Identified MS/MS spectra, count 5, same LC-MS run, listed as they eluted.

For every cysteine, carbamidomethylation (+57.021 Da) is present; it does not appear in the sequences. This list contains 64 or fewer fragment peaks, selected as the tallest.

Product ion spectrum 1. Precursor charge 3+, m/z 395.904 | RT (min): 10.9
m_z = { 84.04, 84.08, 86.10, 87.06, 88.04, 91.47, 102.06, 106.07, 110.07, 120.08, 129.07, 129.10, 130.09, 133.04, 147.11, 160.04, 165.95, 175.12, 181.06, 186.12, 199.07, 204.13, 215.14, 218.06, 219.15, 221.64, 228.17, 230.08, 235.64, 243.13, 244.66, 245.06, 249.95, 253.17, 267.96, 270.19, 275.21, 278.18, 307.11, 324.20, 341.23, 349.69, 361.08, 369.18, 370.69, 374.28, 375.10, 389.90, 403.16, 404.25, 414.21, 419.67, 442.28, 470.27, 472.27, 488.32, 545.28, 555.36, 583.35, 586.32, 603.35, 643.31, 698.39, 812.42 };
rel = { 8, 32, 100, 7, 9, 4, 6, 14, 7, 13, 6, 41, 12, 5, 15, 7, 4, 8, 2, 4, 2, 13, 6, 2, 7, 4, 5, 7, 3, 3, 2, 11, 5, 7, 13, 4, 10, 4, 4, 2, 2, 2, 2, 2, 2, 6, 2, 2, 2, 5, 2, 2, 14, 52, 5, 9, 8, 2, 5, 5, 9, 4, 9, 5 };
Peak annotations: imm. E-H2O at 84.04, imm. K-NH3 at 84.08, imm. L/I at 86.10, imm. N at 87.06, imm. D at 88.04, imm. E at 102.06, y1-H2O at 129.10, y1-NH3 at 130.09, y1 at 147.11, int. EI-CO at 215.14, int. VK at 228.17, int. DN at 230.08, b4^2+ at 235.64, int. EI at 243.13, y4^2+ at 244.66, b2-NH3 at 253.17, b2 at 270.19, y2 at 275.21, b3-NH3 at 324.20, b3 at 341.23, b6^2+ at 349.69, y3 at 374.28, precursor-H2O^3+ at 389.90, a4 at 442.28, b4 at 470.27, y4 at 488.32, a5 at 555.36, b5 at 583.35, y5-NH3 at 586.32, y5 at 603.35, b6 at 698.39, b7 at 812.42
Best hit: LRAEIDNVKK - 0.99
Chemical formula: C51H92N16O16 | Calculated monoisotopic mass: 1184.6877 Da | Protein's organism: Homo sapiens

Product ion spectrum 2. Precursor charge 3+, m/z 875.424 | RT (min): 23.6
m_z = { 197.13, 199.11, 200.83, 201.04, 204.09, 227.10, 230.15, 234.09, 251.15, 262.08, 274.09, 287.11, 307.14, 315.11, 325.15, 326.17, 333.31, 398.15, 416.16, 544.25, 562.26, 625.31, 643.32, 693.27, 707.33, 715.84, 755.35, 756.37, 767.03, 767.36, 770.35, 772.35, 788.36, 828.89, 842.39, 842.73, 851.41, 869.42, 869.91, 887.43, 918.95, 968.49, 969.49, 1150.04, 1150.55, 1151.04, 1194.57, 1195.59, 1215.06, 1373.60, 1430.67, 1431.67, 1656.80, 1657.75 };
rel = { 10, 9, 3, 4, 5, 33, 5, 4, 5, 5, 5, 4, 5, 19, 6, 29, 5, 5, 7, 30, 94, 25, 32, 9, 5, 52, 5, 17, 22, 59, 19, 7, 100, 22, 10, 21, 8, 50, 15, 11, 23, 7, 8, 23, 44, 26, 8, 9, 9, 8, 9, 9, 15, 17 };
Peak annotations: b2 at 197.13, int. PE-CO at 199.11, int. PE at 227.10, y2-H2O at 230.15, int. CT-CO at 234.09, int. CT at 262.08, int. PGC at 315.11, b3 at 326.17, int. PGCT at 416.16, y5-H2O at 544.25, y5 at 562.26, int. PGCTKV at 643.32, y13-NH3^2+ at 707.33, y13^2+ at 715.84, y21^3+ at 767.03, y21^3+ isotope at 767.36, y7-H2O at 770.35, y7 at 788.36, y15^2+ at 828.89, y23^3+ at 842.39, y23^3+ isotope at 842.73, b8-H2O at 851.41, b8 at 869.42, y16-NH3^2+ at 869.91, y8 at 887.43, b17^2+ at 918.95, b9 at 968.49, b9 isotope at 969.49, y21^2+ at 1150.04, b11 at 1194.57, b11 isotope at 1195.59, y13 at 1430.67, y13 isotope at 1431.67
Best hit: VPEPGCTKVPEPGCTKVPEPGCTK - 0.90
Chemical formula: C111H182N30O37S3 | Calculated monoisotopic mass: 2623.2444 Da | Protein's organism: Homo sapiens

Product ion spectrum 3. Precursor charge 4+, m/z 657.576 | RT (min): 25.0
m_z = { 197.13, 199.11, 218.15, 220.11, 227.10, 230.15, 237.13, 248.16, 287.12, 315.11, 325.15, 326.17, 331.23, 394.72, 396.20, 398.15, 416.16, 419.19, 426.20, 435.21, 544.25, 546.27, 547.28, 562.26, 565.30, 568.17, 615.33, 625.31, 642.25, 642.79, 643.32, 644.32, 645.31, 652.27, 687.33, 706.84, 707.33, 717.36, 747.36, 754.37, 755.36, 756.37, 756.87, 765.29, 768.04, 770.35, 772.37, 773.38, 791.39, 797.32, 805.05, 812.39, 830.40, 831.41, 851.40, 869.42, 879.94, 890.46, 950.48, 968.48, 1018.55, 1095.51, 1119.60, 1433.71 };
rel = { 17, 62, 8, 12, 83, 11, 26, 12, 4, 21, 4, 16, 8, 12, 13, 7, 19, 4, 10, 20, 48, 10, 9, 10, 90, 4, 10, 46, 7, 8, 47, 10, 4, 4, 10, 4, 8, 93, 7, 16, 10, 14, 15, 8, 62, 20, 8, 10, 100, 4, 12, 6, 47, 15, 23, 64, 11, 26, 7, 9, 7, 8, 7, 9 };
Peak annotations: b2 at 197.13, int. PE-CO at 199.11, int. PE at 227.10, y2-H2O at 230.15, y2 at 248.16, int. PGC at 315.11, b3 at 326.17, y7^2+ at 396.20, int. PGCT at 416.16, int. PGYT at 419.19, b8-H2O^2+ at 426.20, b8^2+ at 435.21, int. PGCTK at 544.25, y5-H2O at 547.28, y5 at 565.30, int. PEPGCT at 642.25, int. PGCTKV at 643.32, y13^2+ at 717.36, y21^3+ at 768.04, y7-H2O at 773.38, y7 at 791.39, y15^2+ at 830.40, b8-H2O at 851.40, b8 at 869.42, y16^2+ at 879.94, y8 at 890.46, b9-H2O at 950.48, b9 at 968.48, y9 at 1018.55, y10 at 1119.60, y13 at 1433.71
Best hit: VPEPGCTKVPEPGCTKVPEPGYTK - 0.90
Chemical formula: C115H183N29O37S2 | Calculated monoisotopic mass: 2626.2771 Da | Protein's organism: Homo sapiens

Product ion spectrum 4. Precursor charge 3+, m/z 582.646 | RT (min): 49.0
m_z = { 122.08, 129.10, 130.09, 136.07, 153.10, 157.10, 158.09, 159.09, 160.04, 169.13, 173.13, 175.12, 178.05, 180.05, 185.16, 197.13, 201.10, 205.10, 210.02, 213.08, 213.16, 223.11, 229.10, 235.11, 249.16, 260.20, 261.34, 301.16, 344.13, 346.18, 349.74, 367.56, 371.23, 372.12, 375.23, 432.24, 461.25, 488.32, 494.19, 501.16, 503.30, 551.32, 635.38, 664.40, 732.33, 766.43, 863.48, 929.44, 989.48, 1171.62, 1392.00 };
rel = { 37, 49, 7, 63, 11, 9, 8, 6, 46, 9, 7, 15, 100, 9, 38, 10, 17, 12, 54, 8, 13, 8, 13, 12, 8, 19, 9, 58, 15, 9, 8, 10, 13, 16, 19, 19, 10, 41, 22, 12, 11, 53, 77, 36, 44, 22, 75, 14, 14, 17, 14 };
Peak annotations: y1-NH3 at 158.09, y1 at 175.12, a2 at 185.16, b2 at 213.16, y3 at 375.23, y7^2+ at 432.24, y4 at 488.32, y5 at 635.38, y6 at 766.43, y7 at 863.48, y11-H2O at 1171.62
Best hit: IVSQEPAGTPMFLLSR - 0.90
Chemical formula: C78H128N20O23S | Calculated monoisotopic mass: 1744.9182 Da | Protein's organism: Homo sapiens

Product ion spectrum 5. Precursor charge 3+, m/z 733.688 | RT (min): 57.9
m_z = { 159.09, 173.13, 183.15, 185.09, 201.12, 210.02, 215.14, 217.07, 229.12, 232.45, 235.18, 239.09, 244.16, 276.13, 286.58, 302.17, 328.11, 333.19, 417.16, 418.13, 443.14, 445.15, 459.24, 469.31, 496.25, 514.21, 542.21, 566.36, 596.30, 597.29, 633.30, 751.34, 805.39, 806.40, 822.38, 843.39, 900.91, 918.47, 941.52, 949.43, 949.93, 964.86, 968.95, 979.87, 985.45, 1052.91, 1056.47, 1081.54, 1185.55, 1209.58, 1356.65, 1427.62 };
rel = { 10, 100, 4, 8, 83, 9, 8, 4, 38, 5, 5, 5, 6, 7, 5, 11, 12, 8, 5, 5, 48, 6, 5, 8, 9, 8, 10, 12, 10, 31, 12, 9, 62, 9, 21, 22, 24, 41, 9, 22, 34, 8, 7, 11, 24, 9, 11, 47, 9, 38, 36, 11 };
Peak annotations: a2 at 173.13, b2 at 201.12, int. LT at 215.14, int. FQ at 276.13, b3 at 302.17, int. PDD at 328.11, y3 at 333.19, int. PDDD at 443.14, int. DDDV at 445.15, y4 at 496.25, int. PDDDV at 542.21, y10-H2O^2+ at 596.30, y5 at 597.29, y7 at 805.39, y14^2+ at 843.39, y15^2+ at 900.91, y8 at 918.47, y16^2+ at 949.43, y16^2+ isotope at 949.93, y9 at 1081.54, y10 at 1209.58, y11 at 1356.65
Best hit: SLTPDDDVFQYLAHTYASR - 0.90
Chemical formula: C98H143N25O33 | Calculated monoisotopic mass: 2198.0280 Da | Protein's organism: Homo sapiens

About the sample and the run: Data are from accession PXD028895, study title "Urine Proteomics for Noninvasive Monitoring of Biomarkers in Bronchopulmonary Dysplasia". This one is from Homo sapiens. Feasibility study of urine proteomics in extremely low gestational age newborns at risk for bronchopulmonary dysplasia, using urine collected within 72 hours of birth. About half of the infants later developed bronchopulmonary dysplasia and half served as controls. 50 µL urine processed by MStern Blotting (PVDF membrane-based 96-well digestion); LC-MS/MS on Q Exactive with data-dependent acquisition. Recorded for this sample: material: urine; time: within 72 hours of birth; extract: MStern Blotting tryptic digest. The protease here was trypsin. Instrument and fragmentation method: Q Exactive, HCD.